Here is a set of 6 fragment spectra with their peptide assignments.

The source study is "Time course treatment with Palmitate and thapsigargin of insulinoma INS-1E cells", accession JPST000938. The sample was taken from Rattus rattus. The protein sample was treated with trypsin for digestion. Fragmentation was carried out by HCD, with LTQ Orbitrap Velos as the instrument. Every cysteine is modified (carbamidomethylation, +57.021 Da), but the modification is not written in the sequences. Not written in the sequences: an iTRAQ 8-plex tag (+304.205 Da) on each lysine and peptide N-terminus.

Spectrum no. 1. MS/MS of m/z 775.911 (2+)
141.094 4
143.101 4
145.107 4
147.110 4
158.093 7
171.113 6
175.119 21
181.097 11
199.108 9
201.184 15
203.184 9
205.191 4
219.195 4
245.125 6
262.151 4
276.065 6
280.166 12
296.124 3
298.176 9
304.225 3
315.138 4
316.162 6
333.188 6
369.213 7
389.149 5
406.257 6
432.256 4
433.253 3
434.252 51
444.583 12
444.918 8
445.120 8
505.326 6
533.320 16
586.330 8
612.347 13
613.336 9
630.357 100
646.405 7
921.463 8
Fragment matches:
  175.119 y1
  262.151 y2
  333.188 y3
  432.256 y4
  630.357 y6
  434.252 b1
  533.320 b2
  646.405 b3
  921.463 b5
  158.093 y1-NH3
  245.125 y2-NH3
  316.162 y3-NH3
  612.347 y6-H2O
  613.336 y6-NH3
  406.257 a1
  505.326 a2
  171.113 int VA
  181.097 int PT-H2O
  199.108 int PT
  276.065 int CD
  280.166 int PTV-H2O
  298.176 int PTV
  369.213 int PTVA
  389.149 int LCD
Peptide candidates: {"EVLCDPTVASR": "firm"}
Modified residues: only the fixed ones | Protein match: Protein pelota homolog (Pelo, Q5XIP1) | Stretches of unproven order: C4-D5, P6-T7

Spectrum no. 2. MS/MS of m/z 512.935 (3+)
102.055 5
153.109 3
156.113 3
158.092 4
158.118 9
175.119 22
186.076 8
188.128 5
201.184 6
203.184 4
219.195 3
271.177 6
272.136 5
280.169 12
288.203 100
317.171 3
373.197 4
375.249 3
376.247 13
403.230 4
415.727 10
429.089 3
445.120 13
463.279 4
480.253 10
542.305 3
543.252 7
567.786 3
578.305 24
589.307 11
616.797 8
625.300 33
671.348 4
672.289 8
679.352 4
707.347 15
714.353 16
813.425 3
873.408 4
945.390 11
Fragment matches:
  175.119 y1
  288.203 y2
  403.230 y3
  280.169 y4²⁺
  415.727 y7²⁺
  480.253 y8²⁺
  376.247 b1
  463.279 b2
  578.305 b3
  707.347 b4
  567.786 b8²⁺
  625.300 b9²⁺
  158.092 y1-NH3
  271.177 y2-NH3
  542.305 y4-NH3
  714.353 y6-NH3
  813.425 y7-NH3
  616.797 b9-NH3²⁺
  679.352 a4
  272.136 int DR
  102.055 E immonium
Peptide candidates: {"ASDEVGDRDLR": "firm"}
Modified residues: only the fixed ones | Stretches of unproven order: V5-D7

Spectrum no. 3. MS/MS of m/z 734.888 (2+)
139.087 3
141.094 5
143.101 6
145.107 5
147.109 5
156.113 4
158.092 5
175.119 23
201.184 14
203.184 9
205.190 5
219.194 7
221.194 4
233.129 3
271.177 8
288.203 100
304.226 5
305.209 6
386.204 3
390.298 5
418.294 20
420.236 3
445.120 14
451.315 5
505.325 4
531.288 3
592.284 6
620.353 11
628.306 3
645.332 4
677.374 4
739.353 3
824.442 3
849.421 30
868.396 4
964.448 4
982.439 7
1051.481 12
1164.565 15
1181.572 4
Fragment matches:
  175.119 y1
  288.203 y2
  531.288 y5
  645.332 y6
  849.421 y8
  964.448 y9
  1051.481 y10
  418.294 b1
  505.325 b2
  620.353 b3
  677.374 b4
  824.442 b5
  1181.572 b9
  158.092 y1-NH3
  271.177 y2-NH3
  386.204 y3-NH3
  628.306 y6-NH3
  390.298 a1
  305.209 whole tag
Peptide candidates: {"LSDGFNGADLR": "firm"}
Modified residues: only the fixed ones | Protein match: 26S proteasome regulatory subunit 10B (Psmc6, A6KDZ6) | Stretches of unproven order: G7-D9

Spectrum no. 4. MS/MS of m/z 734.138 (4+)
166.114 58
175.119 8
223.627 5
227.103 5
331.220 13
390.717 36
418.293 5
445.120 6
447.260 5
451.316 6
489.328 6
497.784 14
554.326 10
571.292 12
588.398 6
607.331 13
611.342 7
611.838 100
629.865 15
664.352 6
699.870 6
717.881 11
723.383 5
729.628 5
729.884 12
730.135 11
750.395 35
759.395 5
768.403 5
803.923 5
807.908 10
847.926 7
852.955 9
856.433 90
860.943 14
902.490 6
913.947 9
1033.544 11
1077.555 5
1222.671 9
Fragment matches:
  175.119 y1
  331.220 y2
  166.114 y2²⁺
  223.627 y3²⁺
  607.331 y10²⁺
  664.352 y11²⁺
  699.870 y12²⁺
  750.395 y13²⁺
  807.908 y14²⁺
  856.433 y15²⁺
  571.292 y15³⁺
  913.947 y16²⁺
  1077.555 y19²⁺
  390.717 b4²⁺
  447.260 b5²⁺
  497.784 b6²⁺
  554.326 b7²⁺
  1222.671 b8
  611.838 b8²⁺
  717.881 b10²⁺
  768.403 b11²⁺
  803.923 b12²⁺
  860.943 b13²⁺
  847.926 y15-NH3²⁺
  759.395 b11-H2O²⁺
  729.628 p-H2O⁴⁺
  729.884 p-NH3⁴⁺
  227.103 int PE
  730.135 p-NH3⁴⁺ isotope
Peptide candidates: {"FRGDITLDPDTANPELVLSEDRR": "firm"}
Modified residues: only the fixed ones | Stretches of unproven order: F1-D4, P14-E20

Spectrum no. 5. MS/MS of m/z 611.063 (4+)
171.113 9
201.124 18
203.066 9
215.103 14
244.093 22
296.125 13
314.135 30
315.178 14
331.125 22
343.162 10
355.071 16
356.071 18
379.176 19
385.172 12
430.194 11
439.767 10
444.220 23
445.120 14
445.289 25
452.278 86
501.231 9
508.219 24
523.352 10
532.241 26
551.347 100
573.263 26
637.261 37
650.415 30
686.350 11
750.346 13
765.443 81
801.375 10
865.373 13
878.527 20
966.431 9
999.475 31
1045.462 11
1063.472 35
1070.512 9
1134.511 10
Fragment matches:
  379.176 y3
  508.219 y4
  637.261 y5
  750.346 y6
  865.373 y7
  1063.472 y9
  532.241 y9²⁺
  1134.511 y10
  452.278 b1
  551.347 b2
  650.415 b3
  765.443 b4
  878.527 b5
  315.178 y3-CH4SO
  444.220 y4-CH4SO
  573.263 y5-CH4SO
  686.350 y6-CH4SO
  801.375 y7-CH4SO
  999.475 y9-CH4SO
  1045.462 y9-H2O
  1070.512 y10-CH4SO
  523.352 a2
  171.113 int VA
  201.124 int LS
  203.066 int SD
  215.103 int VD
  244.093 int DQ
  296.125 int PTD-H2O
  314.135 int PTD
  331.125 int SDQ
  343.162 int DQV
  385.172 int APTD
  430.194 int SDQV
Peptide candidates: {"FVVDLSDQVAPTDIEEGM[Oxidation]R": "good"}
Modified residues: oxidation on M18 | Protein match: 26S proteasome regulatory subunit 7 (Psmc2, Q63347) | Stretches of unproven order: S6-V9, P11-T12, G17-R19

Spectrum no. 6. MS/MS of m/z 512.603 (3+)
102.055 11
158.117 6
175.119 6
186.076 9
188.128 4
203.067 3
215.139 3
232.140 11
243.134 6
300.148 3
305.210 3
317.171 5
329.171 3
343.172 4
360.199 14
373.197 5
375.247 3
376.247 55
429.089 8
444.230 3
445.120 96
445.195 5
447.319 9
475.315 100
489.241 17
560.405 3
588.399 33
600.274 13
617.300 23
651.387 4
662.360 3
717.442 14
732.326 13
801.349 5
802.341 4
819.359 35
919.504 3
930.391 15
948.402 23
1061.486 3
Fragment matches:
  175.119 y1
  232.140 y2
  360.199 y3
  489.241 y4
  617.300 y5
  732.326 y6
  819.359 y7
  948.402 y8
  1061.486 y9
  376.247 b1
  475.315 b2
  588.399 b3
  717.442 b4
  919.504 b6
  343.172 y3-NH3
  600.274 y5-NH3
  300.148 y5-H2O²⁺
  801.349 y7-H2O
  930.391 y8-H2O
  447.319 a2
  560.405 a3
  203.067 int SD
  215.139 int IE-CO
  243.134 int IE
  445.195 int IESD
  102.055 E immonium
  305.210 whole tag
  802.341 y7-H2O isotope
Peptide candidates: {"AVIESDQEQGR": "firm"}
Modified residues: only the fixed ones | Protein match: Secernin-1 (Scrn1, Q6AY84) | Stretches of unproven order: none